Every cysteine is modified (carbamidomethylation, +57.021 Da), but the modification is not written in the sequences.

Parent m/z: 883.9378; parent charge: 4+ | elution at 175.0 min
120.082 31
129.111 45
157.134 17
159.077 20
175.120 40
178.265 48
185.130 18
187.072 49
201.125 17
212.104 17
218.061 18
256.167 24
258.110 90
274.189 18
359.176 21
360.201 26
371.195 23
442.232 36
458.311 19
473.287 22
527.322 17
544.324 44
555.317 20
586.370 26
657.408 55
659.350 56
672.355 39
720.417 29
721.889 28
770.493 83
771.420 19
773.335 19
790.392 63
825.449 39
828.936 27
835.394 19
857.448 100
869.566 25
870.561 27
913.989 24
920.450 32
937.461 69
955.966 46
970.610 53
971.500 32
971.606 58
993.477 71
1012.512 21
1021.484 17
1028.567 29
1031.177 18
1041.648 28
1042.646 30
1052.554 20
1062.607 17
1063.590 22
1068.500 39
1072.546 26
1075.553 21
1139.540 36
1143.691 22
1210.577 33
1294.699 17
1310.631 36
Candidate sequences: {"GEALALPNFGLETVHHVHADDVAAMFMDAIANR": 0.99}
Calculated monoisotopic mass: 3531.7027 Da; Precursor error: +5.5 ppm; Intensity explained: 41%; Bonds covered: 16 of 32; Protein match: Hypothetical conserved protein (RHE_CH01793, Q2K998); Location: 184-216; Species: Rhizobium etli
Assigned peaks:
| m/z | ion |
|---|---|
| 258.110 | b3 |
| 993.477 | y27(3+) |
| 937.461 | y8 |
| 790.392 | y7 |
| 659.350 | y6 |
| 187.072 | b2 |
| 544.324 | y5 |
| 175.120 | y1 |
| 1068.500 | y9 |
| 1310.631 | y24(2+) |
| 442.232 | b5 |
| 1139.540 | y10 |
| 1210.577 | y11 |
| 120.082 | imm. F |
| 360.201 | y3 |
| 256.167 | int(ALA) |
| 371.195 | b4 |
| 473.287 | y4 |
| 359.176 | int(PNF) |
| 159.077 | a2 |
| 555.317 | b6 |
| 1031.177 | y28(3+) |
| 527.322 | a6 |

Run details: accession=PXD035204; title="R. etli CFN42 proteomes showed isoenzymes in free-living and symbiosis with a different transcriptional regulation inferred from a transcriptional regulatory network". The sample comes from Rhizobium etli CFN 42. Recorded for this sample: strain: CFN42; material: bacteroids from root nodules; setting: symbiosis with Phaseolus vulgaris; time: 18 days post-inoculation. Digest: trypsin. MS/MS on LTQ, fragmentation by HCD.